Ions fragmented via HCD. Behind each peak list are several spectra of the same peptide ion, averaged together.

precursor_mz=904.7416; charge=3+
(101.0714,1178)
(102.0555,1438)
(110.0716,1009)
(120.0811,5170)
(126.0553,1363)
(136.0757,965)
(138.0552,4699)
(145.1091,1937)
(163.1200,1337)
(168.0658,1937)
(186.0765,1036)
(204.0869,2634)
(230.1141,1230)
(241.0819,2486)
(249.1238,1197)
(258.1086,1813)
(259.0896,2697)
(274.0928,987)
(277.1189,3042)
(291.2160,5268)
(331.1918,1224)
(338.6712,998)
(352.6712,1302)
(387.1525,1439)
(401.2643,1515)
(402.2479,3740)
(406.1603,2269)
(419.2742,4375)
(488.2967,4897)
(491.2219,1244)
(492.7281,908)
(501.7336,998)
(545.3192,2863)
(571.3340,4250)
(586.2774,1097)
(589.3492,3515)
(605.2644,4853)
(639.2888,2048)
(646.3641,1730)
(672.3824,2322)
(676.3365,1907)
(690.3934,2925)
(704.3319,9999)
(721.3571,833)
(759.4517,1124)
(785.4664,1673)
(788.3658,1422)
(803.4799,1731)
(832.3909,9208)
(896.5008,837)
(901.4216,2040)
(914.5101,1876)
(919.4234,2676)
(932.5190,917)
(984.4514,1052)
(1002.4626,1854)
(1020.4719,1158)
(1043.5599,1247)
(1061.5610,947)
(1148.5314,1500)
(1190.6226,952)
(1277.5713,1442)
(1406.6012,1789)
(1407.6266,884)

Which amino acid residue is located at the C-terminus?
Lysine (K).

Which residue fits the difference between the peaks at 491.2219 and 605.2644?
Between the peaks lies a gap of 114.0425, matching asparagine (N), for which the residue mass is 114.0429.

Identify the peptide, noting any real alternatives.
[+144.1021]-WC[+57.0215]NVQSTQEEFEELTTS[+79.9663]QK[+144.1021] (near certain)

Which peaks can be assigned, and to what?
Q immonium	101.0714
E immonium	102.0555
F immonium	120.0811
intact tag	145.1091
internal TQ	230.1141
internal EE-H2O	241.0819
internal EF-CO	249.1238
internal QE	258.1086
internal EE	259.0896
internal EF	277.1189
y1	291.2160
b1	331.1918
internal QEE	387.1525
y2-H2O	401.2643
y2-NH3	402.2479
internal EEF	406.1603
y2	419.2742
y3-H3PO4	488.2967
b2	491.2219
y3	586.2774
y4-H3PO4	589.3492
b3	605.2644
a4	676.3365
y5-H3PO4	690.3934
b4	704.3319
y5	788.3658
y6-H3PO4	803.4799
b5	832.3909
b6	919.4234
y7-H3PO4	932.5190
b7-H2O	1002.4626
b7	1020.4719
y8-H3PO4	1061.5610
b8	1148.5314
b9	1277.5713

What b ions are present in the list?
b1, b2, b3, b4, b5, b6, b7, b8 and b9.

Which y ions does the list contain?
y1, y2, y3 and y5.